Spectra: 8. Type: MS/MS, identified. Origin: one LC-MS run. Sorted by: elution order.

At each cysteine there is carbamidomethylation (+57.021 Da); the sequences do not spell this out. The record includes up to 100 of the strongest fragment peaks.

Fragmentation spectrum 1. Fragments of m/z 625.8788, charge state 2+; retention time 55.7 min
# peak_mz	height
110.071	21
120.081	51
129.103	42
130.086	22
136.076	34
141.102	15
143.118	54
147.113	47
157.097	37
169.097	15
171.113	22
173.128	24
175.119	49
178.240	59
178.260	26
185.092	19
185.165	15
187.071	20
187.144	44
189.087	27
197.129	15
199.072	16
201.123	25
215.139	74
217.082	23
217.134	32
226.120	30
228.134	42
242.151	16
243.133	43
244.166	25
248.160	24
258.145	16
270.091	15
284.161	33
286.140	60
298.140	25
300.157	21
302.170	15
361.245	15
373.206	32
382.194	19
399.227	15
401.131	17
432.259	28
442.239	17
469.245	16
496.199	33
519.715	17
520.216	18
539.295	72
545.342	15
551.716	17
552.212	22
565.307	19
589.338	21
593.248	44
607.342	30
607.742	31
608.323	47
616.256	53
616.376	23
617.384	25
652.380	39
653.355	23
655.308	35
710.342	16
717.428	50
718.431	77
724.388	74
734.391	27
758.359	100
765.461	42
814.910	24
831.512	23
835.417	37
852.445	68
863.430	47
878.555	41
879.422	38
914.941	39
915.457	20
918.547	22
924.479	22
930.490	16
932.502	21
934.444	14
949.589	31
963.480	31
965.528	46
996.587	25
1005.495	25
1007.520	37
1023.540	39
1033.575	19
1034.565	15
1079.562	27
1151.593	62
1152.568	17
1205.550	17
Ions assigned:
imm. H 110.071
y1-H2O+ 129.103
y1-NH3+ 130.086
y1+ 147.113
b2+ 189.087
b3-H2O+ 284.161
b3+ 302.170
b4+ 373.206
y4+ 442.239
y5+ 539.295
y6+ 652.380
y7+ 765.461
y8+ 878.555
y9+ 949.589
What it could be:
- STLALILPHTGK (prob. 90%)
Backbone bonds with an ion: 8 of 11 | Neutral mass: 1249.743 Da
Probably co-isolated: VGELQAEYLTK (2+, m/z 625.84): b2+ 157.097, y2+ 248.160, b3+ 286.140, y3+ 361.245, b4+ 399.227, y5+ 653.355, y6+ 724.388, y7+ 852.445, y8+ 965.528, y10+ 1151.593

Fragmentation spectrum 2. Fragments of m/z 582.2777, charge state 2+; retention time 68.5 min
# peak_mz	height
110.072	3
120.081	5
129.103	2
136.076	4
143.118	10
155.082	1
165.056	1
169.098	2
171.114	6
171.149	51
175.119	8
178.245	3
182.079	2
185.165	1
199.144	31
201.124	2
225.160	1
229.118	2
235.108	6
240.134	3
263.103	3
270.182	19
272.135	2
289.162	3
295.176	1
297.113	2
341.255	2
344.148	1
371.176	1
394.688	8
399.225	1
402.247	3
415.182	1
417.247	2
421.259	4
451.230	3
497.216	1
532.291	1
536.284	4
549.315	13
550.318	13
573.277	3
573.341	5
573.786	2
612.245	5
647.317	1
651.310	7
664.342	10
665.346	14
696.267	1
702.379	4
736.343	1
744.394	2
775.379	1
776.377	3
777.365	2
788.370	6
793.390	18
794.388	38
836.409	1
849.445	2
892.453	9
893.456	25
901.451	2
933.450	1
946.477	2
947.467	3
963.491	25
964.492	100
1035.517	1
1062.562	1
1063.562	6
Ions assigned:
imm. H 110.072
imm. F 120.081
y1+ 175.119
a2+ 235.108
b2+ 263.103
y6++ 394.688
y3+ 421.259
y7++ 451.230
y4+ 536.284
p-H2O++ 573.277
y5+ 651.310
y6+ 788.370
y7+ 901.451
What it could be:
- DFLHDDFVR (prob. 90%)
Backbone bonds with an ion: 6 of 8 | Neutral mass: 1162.541 Da
Probably co-isolated: VVAVEDFINR (2+, m/z 581.32): b2+ 199.144, b3+ 270.182, y2+ 289.162, y3+ 402.247, y4+ 549.315, y5+ 664.342, y6+ 793.390, y7+ 892.453, y8+ 963.491, y9+ 1062.562

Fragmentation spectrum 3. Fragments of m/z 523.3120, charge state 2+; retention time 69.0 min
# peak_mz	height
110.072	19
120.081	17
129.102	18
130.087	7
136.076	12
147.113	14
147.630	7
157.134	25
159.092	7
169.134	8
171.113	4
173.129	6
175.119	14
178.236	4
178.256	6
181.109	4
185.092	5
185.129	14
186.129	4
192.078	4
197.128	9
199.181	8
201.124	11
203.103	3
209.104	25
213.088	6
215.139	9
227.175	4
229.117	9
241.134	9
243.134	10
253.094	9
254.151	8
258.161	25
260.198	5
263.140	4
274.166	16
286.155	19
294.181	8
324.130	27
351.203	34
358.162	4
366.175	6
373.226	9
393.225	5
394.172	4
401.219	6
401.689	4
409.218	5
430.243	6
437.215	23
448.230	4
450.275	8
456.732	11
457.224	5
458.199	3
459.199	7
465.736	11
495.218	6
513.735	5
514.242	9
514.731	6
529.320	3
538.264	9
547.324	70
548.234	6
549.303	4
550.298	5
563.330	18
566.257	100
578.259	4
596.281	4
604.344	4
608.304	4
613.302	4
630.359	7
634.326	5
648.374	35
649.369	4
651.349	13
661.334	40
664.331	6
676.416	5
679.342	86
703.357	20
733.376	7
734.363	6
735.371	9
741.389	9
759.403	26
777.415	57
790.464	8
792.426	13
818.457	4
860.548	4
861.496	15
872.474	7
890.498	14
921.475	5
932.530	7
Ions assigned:
imm. F 120.081
a2+ 157.134
y1+ 175.119
b2+ 185.129
y3+ 393.225
y5+ 563.330
y6+ 676.416
y7+ 790.464
y8+ 861.496
y9+ 932.530
What it could be:
- LAANLGIAFR (prob. 90%)
Backbone bonds with an ion: 7 of 9 | Neutral mass: 1044.609 Da

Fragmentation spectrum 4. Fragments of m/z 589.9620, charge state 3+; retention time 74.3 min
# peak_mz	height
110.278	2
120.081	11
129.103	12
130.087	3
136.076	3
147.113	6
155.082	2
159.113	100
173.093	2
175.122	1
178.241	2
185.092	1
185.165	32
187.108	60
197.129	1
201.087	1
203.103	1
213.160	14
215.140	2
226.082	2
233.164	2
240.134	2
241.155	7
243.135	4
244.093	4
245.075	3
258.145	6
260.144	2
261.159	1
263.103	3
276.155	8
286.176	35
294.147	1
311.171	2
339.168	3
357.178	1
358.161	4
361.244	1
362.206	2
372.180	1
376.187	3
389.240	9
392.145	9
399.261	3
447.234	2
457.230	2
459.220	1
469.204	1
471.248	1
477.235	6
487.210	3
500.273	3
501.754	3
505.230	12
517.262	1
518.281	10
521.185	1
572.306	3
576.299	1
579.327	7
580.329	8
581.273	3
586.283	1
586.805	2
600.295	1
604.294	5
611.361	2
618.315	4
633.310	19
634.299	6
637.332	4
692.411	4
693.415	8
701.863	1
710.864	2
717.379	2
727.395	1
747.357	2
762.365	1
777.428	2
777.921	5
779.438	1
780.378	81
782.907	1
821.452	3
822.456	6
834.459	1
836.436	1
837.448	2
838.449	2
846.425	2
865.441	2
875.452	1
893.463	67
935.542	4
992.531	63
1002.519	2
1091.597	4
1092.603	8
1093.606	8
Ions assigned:
imm. F 120.081
y1-H2O+ 129.103
y1-NH3+ 130.087
imm. Y 136.076
y1+ 147.113
a2+ 173.093
b2+ 201.087
y2-NH3+ 258.145
y8++ 501.754
y10++ 586.805
y11++ 637.332
y12-H2O++ 701.863
y12++ 710.864
b13++ 747.357
y7+ 865.441
What it could be:
- EAFFTGLHADYLQQK (prob. 90%)
Backbone bonds with an ion: 8 of 14 | Neutral mass: 1766.864 Da

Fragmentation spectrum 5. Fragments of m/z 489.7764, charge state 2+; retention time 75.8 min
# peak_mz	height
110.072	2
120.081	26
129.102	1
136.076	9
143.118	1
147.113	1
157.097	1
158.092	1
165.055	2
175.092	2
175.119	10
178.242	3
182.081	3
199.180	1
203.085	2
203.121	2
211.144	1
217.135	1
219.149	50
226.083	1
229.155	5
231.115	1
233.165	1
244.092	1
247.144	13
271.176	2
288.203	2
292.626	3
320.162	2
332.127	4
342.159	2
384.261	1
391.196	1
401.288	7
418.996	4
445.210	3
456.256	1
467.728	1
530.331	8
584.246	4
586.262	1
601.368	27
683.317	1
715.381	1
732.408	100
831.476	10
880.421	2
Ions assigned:
imm. F 120.081
y1-NH3+ 158.092
internal MA-CO 175.092
y1+ 175.119
internal MA 203.085
internal VM-CO 203.121
a2+ 219.149
internal VM 231.115
b2+ 247.144
y2-NH3+ 271.176
y2+ 288.203
internal MAE 332.127
y3-NH3+ 384.261
y3+ 401.288
internal MAEL 445.210
y4+ 530.331
y5+ 601.368
y6-NH3+ 715.381
y6+ 732.408
y7+ 831.476
What it could be:
- FVMAELIR (prob. 99%)
Backbone bonds with an ion: 7 of 7 | Neutral mass: 977.538 Da

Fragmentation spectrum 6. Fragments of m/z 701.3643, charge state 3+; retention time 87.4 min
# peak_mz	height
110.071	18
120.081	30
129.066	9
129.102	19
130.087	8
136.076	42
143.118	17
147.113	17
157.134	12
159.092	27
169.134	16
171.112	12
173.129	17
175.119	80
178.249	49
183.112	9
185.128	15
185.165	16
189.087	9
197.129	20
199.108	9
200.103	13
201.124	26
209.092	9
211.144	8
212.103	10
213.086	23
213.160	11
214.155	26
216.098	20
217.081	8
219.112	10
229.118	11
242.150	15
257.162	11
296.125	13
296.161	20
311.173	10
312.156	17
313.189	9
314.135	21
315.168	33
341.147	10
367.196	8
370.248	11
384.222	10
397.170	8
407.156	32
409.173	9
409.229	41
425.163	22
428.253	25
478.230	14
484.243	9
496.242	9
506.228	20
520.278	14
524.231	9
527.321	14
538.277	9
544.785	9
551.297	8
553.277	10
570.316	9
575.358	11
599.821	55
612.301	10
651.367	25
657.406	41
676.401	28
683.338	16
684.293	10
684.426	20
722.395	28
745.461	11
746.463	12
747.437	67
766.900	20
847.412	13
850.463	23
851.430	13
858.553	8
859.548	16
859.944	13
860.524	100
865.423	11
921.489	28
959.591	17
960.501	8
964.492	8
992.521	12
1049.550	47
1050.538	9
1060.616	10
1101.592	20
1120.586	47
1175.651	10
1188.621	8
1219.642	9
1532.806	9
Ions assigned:
imm. H 110.071
imm. W 159.092
y1+ 175.119
internal AGA 200.103
a2+ 214.155
b2+ 242.150
internal PDT-H2O 296.125
b3-NH3+ 296.161
b3+ 313.189
internal PDT 314.135
b4-NH3+ 367.196
b4+ 384.222
y3+ 409.229
internal PDTVA 484.243
y4+ 538.277
b5-NH3+ 553.277
y5+ 651.367
y6+ 722.395
y15++ 766.900
y7+ 850.463
y16-NH3++ 851.430
y16++ 859.944
b8-H2O+ 865.423
y8+ 921.489
b19++ 964.492
y9+ 992.521
y10+ 1049.550
y11+ 1120.586
y12+ 1219.642
y15+ 1532.806
What it could be:
- QIAAWPDTVAGAAQALEPHR (prob. 99%)
Backbone bonds with an ion: 15 of 19 | Neutral mass: 2101.071 Da

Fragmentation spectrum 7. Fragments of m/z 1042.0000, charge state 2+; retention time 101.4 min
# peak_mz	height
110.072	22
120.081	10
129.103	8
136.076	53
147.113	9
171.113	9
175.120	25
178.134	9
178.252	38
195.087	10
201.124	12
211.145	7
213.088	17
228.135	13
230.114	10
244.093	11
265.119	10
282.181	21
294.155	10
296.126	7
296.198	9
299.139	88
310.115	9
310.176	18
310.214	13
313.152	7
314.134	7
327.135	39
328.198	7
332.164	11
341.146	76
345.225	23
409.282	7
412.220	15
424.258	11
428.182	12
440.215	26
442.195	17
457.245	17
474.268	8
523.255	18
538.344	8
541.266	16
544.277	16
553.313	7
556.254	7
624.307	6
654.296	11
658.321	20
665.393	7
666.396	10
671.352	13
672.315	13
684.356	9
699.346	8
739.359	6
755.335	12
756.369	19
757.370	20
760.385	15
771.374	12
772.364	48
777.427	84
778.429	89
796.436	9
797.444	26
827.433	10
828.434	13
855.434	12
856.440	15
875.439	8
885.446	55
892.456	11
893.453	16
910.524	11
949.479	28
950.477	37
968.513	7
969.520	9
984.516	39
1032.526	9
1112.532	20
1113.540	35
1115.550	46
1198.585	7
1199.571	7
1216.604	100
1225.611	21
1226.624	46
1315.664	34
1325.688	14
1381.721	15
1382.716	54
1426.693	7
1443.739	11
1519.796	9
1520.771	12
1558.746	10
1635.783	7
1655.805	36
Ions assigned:
imm. F 120.081
y1-H2O+ 129.103
imm. Y 136.076
y1+ 147.113
internal TPD-H2O 296.126
a2+ 299.139
y2+ 310.176
internal TPD 314.134
b2+ 327.135
internal VTM 332.164
internal PDQ 341.146
b3+ 428.182
y3-NH3+ 440.215
internal TPDQ 442.195
y3+ 457.245
internal PDQVT 541.266
y4+ 544.277
y5+ 658.321
y6-NH3+ 755.335
y13-NH3++ 771.374
y6+ 772.364
y7+ 885.446
y8+ 984.516
y9+ 1115.550
y10-H2O+ 1198.585
y10-NH3+ 1199.571
y10+ 1216.604
y11+ 1315.664
y12-NH3+ 1426.693
y12+ 1443.739
y13+ 1558.746
y14+ 1655.805
What it could be:
- YYTPDQVTMVINNSFYK (prob. 99%)
Backbone bonds with an ion: 15 of 16 | Neutral mass: 2081.985 Da

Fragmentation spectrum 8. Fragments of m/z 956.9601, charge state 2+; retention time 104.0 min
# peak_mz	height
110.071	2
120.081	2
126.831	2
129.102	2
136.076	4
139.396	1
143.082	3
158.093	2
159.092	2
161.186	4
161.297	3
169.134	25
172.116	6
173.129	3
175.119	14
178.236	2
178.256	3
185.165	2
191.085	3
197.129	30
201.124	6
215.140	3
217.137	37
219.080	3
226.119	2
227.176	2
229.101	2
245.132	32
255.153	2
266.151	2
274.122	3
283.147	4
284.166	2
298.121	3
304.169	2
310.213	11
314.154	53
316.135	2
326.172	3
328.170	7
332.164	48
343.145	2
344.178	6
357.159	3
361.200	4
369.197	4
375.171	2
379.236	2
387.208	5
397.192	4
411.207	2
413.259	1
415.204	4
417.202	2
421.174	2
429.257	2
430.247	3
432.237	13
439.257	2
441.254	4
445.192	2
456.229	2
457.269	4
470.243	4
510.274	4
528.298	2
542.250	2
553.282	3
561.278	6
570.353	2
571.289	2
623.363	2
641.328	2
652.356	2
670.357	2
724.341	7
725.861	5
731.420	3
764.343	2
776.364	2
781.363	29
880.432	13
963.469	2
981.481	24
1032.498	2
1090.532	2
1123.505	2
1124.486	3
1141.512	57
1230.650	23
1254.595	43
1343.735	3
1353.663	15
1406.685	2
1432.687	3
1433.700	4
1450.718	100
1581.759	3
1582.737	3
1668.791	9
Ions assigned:
imm. Y 136.076
y1-NH3+ 158.093
imm. W 159.092
internal PV-CO 169.134
internal LS-CO 173.129
y1+ 175.119
internal SM-CO 191.085
internal PV 197.129
internal LS 201.124
a2+ 217.137
internal SM 219.080
internal MP 229.101
b2+ 245.132
internal IC 274.122
internal SMP-H2O 298.121
a3+ 304.169
internal PVI 310.213
b3-H2O+ 314.154
internal SMP 316.135
internal MPV 328.170
b3+ 332.164
internal ICT-H2O 357.159
y2+ 361.200
internal ICT 375.171
internal SMPV 415.204
internal GYEA 421.174
y3+ 432.237
internal MPVI 441.254
b4-H2O+ 445.192
internal PVIC 470.243
b5-H2O+ 542.250
y4+ 561.278
internal PVICT 571.289
internal PVICTV 670.357
y5+ 724.341
y12++ 725.861
y6-NH3+ 764.343
y6+ 781.363
y7+ 880.432
y8-H2O+ 963.469
y8+ 981.481
y9-H2O+ 1123.505
y9-NH3+ 1124.486
y9+ 1141.512
y10+ 1254.595
y11+ 1353.663
y12-NH3+ 1433.700
y12+ 1450.718
y13+ 1581.759
y14+ 1668.791
What it could be:
- MLSMPVICTVGYEAWR (prob. 99%)
Backbone bonds with an ion: 14 of 15 | Neutral mass: 1911.906 Da

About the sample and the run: Derived from Moorella thermoacetica ATCC 39073. Conditions of this sample: strain: ATCC 39073. The sample was digested using trypsin. Acquisition: HCD on Orbitrap Fusion Lumos.